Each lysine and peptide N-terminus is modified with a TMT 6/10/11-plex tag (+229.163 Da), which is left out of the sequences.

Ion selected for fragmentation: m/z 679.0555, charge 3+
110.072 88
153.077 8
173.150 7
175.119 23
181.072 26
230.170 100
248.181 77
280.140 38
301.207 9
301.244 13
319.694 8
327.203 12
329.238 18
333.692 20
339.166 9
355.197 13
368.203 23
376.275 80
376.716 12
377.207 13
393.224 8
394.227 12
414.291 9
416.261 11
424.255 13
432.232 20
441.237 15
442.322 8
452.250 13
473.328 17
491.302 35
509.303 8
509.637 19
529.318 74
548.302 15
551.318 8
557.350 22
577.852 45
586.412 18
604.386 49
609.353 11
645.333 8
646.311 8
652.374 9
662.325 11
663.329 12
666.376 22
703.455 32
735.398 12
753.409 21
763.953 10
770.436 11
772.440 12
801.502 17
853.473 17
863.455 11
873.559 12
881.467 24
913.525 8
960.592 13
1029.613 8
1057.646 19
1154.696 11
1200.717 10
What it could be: {"ALDHSQPPSGLVIDK": "99%"}
Theoretical neutral mass: 2034.1515 Da; Explained intensity: 61%; Bonds covered: 13 of 14; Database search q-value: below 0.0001; Protein: PDZ and LIM domain 1 (PDLIM1, A0A9L0S3Z5); Position in protein: 152-166; Species: Equus caballus; Neutral mass: 2034.145 Da
Ions assigned: y1 = 376.275, y2 = 491.302, y3 = 604.386, y4 = 703.455, y6 = 873.559, y7 = 960.592, y8 = 1057.646, y9 = 1154.696, y9²⁺ = 577.852, b1 = 301.207, b2 = 414.291, b3 = 529.318, b4 = 666.376, b4²⁺ = 333.692, b5 = 753.409, b5²⁺ = 377.207, b6 = 881.467, b6²⁺ = 441.237, b5-H2O = 735.398, b5-H2O²⁺ = 368.203, b6-H2O = 863.455, b6-H2O²⁺ = 432.232, a6 = 853.473, int PPSG = 339.166, int PSGL = 355.197, int PPSGL = 452.250, int PPSGLV = 551.318, immonium H = 110.072, whole tag = 230.170
Another precursor seems to contribute: VLDSGAPIK/2 at m/z 679.42, with b2 = 442.322, b3 = 557.350, y3 = 586.412, b6 = 772.440, y6 = 801.502, y8 = 1029.613

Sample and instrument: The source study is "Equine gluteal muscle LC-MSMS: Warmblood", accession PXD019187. Taxon: Equus caballus. Protein cleavage by trypsin. The mass spectrometer used for acquisition was Q Exactive HF.